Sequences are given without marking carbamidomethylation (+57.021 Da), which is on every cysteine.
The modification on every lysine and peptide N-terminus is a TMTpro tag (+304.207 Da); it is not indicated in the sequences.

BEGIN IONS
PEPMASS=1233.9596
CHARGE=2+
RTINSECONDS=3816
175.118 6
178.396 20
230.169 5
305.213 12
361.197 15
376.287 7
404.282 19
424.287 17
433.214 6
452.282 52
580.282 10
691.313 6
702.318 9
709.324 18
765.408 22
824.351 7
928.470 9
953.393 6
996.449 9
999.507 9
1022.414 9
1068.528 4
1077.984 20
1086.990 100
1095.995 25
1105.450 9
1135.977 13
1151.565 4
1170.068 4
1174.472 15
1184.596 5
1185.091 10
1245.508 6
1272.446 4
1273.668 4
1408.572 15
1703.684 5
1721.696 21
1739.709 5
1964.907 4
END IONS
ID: FPTDYAS[+79.9663]T[+79.9663]S[+79.9663]EDEFGSNR
Match confidence: 99%
Calculated mass: 2465.9028 Da | Mass error: +0.8 ppm | Intensity explained: 35% | Bond coverage: 10 of 16 | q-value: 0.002 | Protein: Centrosomal protein of 170 kDa (CEP170, Q5SW79) | Precursor neutral mass: 2465.905 Da | Order not shown by the fragments: P2-D4, S7-S9, G14-N16
Peak annotations:
175.118 y1
305.213 cleaved tag
424.287 a1
433.214 y4
452.282 b1
580.282 y5
691.313 y6-H2O
709.324 y6
765.408 b4
824.351 y7
928.470 b5
953.393 y8
999.507 b6
1022.414 y9-H3PO4
1068.528 b7-H3PO4

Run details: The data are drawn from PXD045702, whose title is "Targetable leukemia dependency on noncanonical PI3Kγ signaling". The sample comes from Homo sapiens. Sample details: extract: phosphopeptide enrichment (Fe-NTA). The protease used was trypsin. How were the spectra acquired? On Orbitrap Fusion Lumos, using HCD.